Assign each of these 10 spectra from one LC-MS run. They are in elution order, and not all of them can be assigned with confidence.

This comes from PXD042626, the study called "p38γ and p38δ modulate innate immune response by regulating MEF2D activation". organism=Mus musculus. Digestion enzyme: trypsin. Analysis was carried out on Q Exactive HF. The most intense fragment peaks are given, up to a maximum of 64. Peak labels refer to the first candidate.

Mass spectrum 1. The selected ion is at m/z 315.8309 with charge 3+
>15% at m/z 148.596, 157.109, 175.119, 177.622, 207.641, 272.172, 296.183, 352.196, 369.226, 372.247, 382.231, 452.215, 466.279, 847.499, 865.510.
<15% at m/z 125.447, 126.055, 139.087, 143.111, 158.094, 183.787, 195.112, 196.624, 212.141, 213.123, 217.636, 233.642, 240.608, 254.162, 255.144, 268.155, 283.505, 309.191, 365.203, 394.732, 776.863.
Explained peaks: 175.119 y1 +R, 272.172 y2 +P, 369.226 y3 +P, 466.279 y4 +P, 233.642 y4^2, 157.109 b2^2 +RR, 240.608 b3^2 +S(+79.97), 158.094 y1-17, 254.162 y2-18, 255.144 y2-17, 352.196 y3-17, 268.155 y5-98^2, 296.183 b2-17, 148.596 b2-17^2, 382.231 b3-98, 452.215 a3, 195.112 int. PP
Rank 1: RRS(+79.97)PPPR
How sure: confident
PTMs: phosphorylation on S3 | Protein match: Serine/arginine-rich splicing factor 3 (Srsf3, P84104) | Measured neutral mass: 944.471 Da

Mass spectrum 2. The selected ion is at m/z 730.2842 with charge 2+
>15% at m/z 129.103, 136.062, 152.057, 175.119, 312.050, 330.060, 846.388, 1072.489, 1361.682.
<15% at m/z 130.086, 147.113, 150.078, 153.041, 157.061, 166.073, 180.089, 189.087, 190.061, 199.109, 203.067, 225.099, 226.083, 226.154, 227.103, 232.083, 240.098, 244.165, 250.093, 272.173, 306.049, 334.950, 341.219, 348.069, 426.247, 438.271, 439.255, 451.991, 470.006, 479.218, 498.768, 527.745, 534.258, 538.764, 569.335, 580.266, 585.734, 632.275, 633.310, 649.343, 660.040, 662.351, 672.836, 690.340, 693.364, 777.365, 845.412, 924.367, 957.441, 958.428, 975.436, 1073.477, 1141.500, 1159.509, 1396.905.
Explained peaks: 147.113 y1 +K, 662.351 y5, 777.365 y6 +D, 585.734 y9^2 +PES(+79.97), 203.067 b2 +SD, 129.103 y1-18, 130.086 y1-17, 846.388 y7-98, 975.436 y8-98, 1072.489 y9-98, 1159.509 y10-98, 580.266 y10-98^2
Rank 1: SDSPES(+79.97)DTEREK
How sure: confident
PTMs: phosphorylation on S6 | Protein match: Pre-mRNA-processing factor 40 homolog A (Prpf40a, Q9R1C7) | Measured neutral mass: 1458.554 Da

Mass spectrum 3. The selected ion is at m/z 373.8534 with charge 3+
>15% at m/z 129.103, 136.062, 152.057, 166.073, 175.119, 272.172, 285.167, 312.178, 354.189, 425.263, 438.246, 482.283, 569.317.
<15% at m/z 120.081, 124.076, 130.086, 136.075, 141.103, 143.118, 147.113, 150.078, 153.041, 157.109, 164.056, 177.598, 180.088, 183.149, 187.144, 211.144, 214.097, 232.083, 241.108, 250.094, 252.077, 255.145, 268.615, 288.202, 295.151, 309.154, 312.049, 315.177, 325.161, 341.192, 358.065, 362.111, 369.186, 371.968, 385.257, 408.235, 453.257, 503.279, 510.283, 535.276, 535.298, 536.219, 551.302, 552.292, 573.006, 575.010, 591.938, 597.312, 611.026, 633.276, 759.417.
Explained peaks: 175.119 y1 +R, 312.178 y2 +H, 425.263 y3 +L, 482.283 y4 +G, 569.317 y5 +S, 285.167 b2 +RQ, 157.109 y1-18, 295.151 y2-17, 408.235 y3-17, 551.302 y5-18, 552.292 y5-17, 354.189 b3-98, 177.598 b3-98^2, 453.257 b4-98, 597.312 b6-98, 341.192 p-98^3
Rank 1: RQS(+79.97)VSGLHR
How sure: confident
PTMs: phosphorylation on S3 | Protein match: Leucine-rich repeat-containing protein 47 (Lrrc47, Q505F5) | Measured neutral mass: 1118.538 Da

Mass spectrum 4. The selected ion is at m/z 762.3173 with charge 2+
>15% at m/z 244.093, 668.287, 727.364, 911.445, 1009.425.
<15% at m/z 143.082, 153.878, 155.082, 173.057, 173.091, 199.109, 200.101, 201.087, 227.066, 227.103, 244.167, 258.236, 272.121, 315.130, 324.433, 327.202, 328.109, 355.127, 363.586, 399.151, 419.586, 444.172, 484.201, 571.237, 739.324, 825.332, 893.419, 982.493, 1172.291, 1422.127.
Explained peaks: 244.167 y2 +PK, 825.332 y7, 1009.425 y9 +PS, 201.087 b2 +AE, 444.172 b5 +DGA, 327.202 y3-98, 727.364 y7-98, 911.445 y9-98, 982.493 y10-98, 355.127 b4-18, 173.091 a2, 143.082 int. AA, 173.057 int. DG, 200.101 int. GAA, 244.093 int. DGA, 315.130 int. DGAA
Rank 1: AEDGAAPSPSSET(+79.97)PK
How sure: likely
Not ruled out: AEDGAAPSPSS(+79.97)ETPK (unlikely)
Protein match: Myristoylated alanine-rich C-kinase substrate (Marcks, P26645) | Measured neutral mass: 1522.620 Da

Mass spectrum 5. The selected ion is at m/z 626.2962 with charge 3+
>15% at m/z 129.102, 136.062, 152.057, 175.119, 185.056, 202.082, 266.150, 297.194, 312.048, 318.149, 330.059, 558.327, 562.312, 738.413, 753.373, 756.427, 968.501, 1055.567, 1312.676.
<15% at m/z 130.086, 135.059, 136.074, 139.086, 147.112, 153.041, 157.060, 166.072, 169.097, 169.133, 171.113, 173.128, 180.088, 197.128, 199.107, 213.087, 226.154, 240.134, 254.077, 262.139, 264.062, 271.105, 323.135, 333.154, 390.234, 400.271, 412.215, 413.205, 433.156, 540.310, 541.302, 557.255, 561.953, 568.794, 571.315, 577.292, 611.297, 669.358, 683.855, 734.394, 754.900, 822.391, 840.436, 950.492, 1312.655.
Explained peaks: 147.112 y1 +K, 262.139 y2 +D, 390.234 y3 +K, 558.327 y5 +PA, 756.427 y7 +PT, 968.501 y9 +PD, 1312.676 y12 +SEK, 754.900 y14^2 +PV, 202.082 b2 +SN, 129.102 y1-18, 130.086 y1-17, 540.310 y5-18, 541.302 y5-17, 738.413 y7-18, 950.492 y9-18, 185.056 b2-17, 271.105 b3-98, 611.297 b12-98^2, 297.194 int. PAK, 413.205 int. PVSE
Rank 1: SNS(+79.97)PVSEKPDPTPAKDK
How sure: confident
PTMs: phosphorylation on S3 | Protein match: Protein kinase C binding protein 1 (Zmynd8, Q80Y82) | Measured neutral mass: 1875.867 Da

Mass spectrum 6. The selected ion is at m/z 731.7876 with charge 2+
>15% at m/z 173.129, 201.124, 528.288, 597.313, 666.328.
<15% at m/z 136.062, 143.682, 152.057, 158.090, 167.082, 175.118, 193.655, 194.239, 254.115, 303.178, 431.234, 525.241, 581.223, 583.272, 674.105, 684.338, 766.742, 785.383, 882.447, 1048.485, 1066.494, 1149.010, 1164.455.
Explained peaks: 175.118 y1 +R, 303.178 y3 +GA, 431.234 y5 +GA, 528.288 y6 +P, 201.124 b2 +SL, 158.090 y1-17, 597.313 y7-98, 684.338 y8-98, 785.383 y9-98, 882.447 y10-98, 1164.455 y12-98, 583.272 b6-98, 173.129 a2
Rank 1: SLDS(+79.97)PTSS(+79.97)PGAGAR
How sure: probable
PTMs: phosphorylation on S4 and phosphorylation on S8 | Protein match: GEM-interacting protein (Gmip, Q6PGG2) | Measured neutral mass: 1461.561 Da

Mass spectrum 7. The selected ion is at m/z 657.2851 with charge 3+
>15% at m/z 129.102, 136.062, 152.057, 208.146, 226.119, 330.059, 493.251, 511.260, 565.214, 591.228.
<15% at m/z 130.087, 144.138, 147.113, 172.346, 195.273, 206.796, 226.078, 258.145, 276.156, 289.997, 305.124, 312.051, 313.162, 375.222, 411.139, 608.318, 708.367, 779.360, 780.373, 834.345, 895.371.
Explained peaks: 147.113 y1 +K, 276.156 y2 +E, 375.222 y3 +V, 779.360 y7, 411.139 b3 +SRS(+79.97), 305.124 b5^2 +PT, 834.345 b7 +PQ, 129.102 y1-18, 130.087 y1-17, 258.145 y2-18, 313.162 b3-98, 511.260 b5-98, 591.228 b5-18, 608.318 b6-98, 226.119 int. PQ
Rank 1: SRS(+79.97)PTPQNQDGDTMVEK
How sure: probable
Not ruled out: S(+79.97)RSPTPQNQDGDTMVEK (unlikely)
PTMs: phosphorylation on S3 | Protein match: Protein Aster-B (Gramd1b, Q80TI0) | Measured neutral mass: 1968.833 Da

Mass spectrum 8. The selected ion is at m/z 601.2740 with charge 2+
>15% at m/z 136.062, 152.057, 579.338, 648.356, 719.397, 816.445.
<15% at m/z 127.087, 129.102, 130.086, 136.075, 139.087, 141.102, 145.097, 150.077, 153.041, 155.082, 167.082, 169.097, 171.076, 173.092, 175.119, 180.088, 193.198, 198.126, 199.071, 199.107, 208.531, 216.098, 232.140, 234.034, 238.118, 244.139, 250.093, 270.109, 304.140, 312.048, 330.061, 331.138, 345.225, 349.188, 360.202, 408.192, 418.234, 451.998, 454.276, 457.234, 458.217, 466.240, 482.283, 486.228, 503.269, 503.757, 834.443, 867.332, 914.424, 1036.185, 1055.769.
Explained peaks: 175.119 y1 +R, 232.140 y2 +G, 345.225 y3 +I, 482.283 y4 +H, 579.338 y5 +P, 914.424 y8 +PAS(+79.97), 173.092 b2 +AT, 648.356 y6-98, 719.397 y7-98, 360.202 y7-98^2, 816.445 y8-98, 466.240 y9-98^2, 155.082 b2-18, 270.109 b3-18, 145.097 a2, 141.102 int. PA-28, 169.097 int. PA
Rank 1: ATDPAS(+79.97)PHIGR
How sure: confident
PTMs: phosphorylation on S6 | Protein match: Supervillin (Svil, Q8K4L3) | Measured neutral mass: 1200.533 Da

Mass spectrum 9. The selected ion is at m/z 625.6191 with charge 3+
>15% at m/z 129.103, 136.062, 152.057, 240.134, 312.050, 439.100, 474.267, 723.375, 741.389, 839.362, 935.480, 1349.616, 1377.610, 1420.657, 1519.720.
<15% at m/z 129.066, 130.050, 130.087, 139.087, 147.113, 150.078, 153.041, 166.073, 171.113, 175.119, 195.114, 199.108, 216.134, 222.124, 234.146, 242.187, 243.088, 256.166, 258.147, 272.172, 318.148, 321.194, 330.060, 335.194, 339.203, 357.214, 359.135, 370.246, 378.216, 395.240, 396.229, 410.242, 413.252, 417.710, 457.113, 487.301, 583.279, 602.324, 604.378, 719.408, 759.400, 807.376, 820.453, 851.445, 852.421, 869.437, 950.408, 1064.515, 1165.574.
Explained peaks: 147.113 y1 +K, 234.146 y2 +S, 335.194 y3 +T, 604.378 y5 +RI, 719.408 y6 +D, 820.453 y7 +T, 935.480 y8 +D, 1064.515 y9 +E, 1165.574 y10 +T, 258.147 b2 +EK, 357.214 b3 +V, 129.103 y1-18, 130.087 y1-17, 216.134 y2-18, 1349.616 y12-98, 1420.657 y13-98, 1519.720 y14-98, 240.134 b2-18, 339.203 b3-18, 410.242 b4-18
Rank 1: EKVAS(+79.97)DTEDTDRITSK
How sure: probable
PTMs: phosphorylation on S5 | Protein match: Arginine-glutamic acid dipeptide repeats protein (Rere, Q80TZ9) | Measured neutral mass: 1873.835 Da

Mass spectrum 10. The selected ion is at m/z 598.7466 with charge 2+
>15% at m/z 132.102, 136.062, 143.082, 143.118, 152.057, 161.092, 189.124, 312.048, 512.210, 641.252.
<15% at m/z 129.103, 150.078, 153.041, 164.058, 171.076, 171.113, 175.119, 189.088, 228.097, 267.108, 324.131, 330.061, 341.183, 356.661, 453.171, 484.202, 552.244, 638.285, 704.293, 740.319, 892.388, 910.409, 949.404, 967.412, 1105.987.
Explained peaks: 132.102 y1 +L, 189.124 y2 +G, 189.088 b2 +ST, 512.210 b5 +GEH, 641.252 b6 +E, 740.319 b7 +V, 171.113 y2-18, 171.076 b2-18, 228.097 b3-18, 967.412 b10-98, 161.092 a2, 267.108 int. EH, 324.131 int. GEH, 453.171 int. GEHE
Rank 1: STGEHEVS(+79.97)TGL
How sure: probable
Not ruled out: STGEHEVST(+79.97)GL (unlikely)
PTMs: phosphorylation on S8 | Protein match: C-C chemokine receptor type 5 (Ccr5, P51682) | Measured neutral mass: 1195.479 Da